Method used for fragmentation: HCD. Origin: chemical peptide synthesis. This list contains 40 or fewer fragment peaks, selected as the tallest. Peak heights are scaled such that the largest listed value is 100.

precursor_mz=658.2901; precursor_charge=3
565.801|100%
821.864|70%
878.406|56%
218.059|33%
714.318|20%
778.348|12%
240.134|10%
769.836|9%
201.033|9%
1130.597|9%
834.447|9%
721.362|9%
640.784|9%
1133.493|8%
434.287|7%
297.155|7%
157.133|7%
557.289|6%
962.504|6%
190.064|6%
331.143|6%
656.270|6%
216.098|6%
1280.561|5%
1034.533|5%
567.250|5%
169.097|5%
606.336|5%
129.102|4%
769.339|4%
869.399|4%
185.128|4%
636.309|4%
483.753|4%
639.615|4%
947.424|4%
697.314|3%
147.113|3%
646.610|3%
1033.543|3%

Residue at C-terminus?
Lysine [K].

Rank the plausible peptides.
GC[Carbamidomethyl]LSQFFGEYKSFC[Carbamidomethyl]DK
Confidence in the match: 0.99

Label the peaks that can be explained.
129.102: y1-H2O
147.113: y1
190.064: a2
216.098: int SQ
218.059: b2
331.143: b3
567.250: y9 2+
640.784: y10 2+
656.270: y5
714.318: y11 2+
769.339: y12-H2O 2+
769.836: y12-NH3 2+
778.348: y12 2+
821.864: y13 2+
869.399: y14-H2O 2+
878.406: y14 2+
947.424: y7
1133.493: y9
1280.561: y10

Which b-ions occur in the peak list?
b2 and b3.